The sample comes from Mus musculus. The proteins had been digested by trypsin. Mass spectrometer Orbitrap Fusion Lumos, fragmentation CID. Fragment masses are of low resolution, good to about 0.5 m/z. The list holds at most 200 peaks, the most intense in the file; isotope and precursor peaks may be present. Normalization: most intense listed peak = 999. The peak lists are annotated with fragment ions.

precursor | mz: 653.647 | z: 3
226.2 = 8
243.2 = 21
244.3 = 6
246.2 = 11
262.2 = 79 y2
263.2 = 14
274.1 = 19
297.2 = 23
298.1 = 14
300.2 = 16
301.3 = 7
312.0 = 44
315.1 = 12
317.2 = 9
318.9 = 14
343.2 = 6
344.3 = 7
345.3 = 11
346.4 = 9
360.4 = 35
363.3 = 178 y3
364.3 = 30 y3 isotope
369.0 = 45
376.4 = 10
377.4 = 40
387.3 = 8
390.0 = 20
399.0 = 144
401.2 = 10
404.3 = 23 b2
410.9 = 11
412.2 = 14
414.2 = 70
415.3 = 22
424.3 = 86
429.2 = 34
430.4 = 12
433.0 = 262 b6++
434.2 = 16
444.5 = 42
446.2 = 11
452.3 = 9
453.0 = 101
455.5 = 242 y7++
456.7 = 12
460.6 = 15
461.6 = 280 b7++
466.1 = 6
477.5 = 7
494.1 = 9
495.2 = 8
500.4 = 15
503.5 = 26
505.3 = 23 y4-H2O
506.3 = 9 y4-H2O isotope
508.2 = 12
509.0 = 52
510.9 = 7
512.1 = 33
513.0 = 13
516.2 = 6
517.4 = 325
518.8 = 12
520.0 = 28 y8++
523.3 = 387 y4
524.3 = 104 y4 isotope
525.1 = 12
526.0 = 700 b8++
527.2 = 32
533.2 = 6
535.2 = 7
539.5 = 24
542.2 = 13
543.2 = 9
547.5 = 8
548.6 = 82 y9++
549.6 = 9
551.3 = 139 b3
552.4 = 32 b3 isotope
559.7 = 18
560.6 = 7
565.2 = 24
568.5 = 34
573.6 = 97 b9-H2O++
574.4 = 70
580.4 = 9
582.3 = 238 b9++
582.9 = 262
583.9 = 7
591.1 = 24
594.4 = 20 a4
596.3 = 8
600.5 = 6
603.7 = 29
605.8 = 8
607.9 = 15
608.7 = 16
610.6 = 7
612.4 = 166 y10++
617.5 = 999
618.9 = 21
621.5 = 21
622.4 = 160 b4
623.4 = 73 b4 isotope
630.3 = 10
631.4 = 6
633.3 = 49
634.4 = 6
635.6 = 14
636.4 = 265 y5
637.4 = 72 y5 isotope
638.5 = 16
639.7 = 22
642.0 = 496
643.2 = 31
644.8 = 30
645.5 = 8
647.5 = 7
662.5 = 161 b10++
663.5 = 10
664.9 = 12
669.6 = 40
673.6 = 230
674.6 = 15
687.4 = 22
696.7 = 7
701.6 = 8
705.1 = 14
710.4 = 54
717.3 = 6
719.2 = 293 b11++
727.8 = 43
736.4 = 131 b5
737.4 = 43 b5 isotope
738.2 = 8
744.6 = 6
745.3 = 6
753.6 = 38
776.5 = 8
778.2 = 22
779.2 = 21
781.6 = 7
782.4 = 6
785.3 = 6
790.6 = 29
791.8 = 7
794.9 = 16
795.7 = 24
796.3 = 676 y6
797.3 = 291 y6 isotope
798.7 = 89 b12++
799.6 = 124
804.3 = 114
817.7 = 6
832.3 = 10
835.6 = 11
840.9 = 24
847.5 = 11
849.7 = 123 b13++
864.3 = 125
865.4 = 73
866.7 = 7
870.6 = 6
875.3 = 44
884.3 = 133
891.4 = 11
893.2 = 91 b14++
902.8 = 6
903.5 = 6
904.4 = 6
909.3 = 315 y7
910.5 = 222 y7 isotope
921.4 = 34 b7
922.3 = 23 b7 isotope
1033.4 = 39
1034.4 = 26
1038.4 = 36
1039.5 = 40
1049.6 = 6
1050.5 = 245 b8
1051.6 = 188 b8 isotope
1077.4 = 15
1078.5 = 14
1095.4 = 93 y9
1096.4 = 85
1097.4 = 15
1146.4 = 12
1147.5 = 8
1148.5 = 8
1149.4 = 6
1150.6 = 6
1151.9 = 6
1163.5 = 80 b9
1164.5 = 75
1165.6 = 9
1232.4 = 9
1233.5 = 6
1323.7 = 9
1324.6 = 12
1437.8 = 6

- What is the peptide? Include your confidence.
  [TMT6plex]-SSFANQGEIC[Carbamidomethyl]LC[Carbamidomethyl]TSR
Confidence in the match: 99%

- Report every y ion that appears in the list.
  y2, y3, y4, y5, y6, y7, y8, y9 and y10.

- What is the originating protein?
  2-aminomuconic semialdehyde dehydrogenase (Aldh8a1, Q8BH00), residues 278 to 292.

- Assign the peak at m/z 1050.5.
  The ion observed at m/z 1050.5 is b8. It represents the first 8 residues (SSFANQGE), charge 1+.

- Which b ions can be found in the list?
  b2, b3, b4, b5, b6, b7, b8, b9, b10, b11, b12, b13 and b14.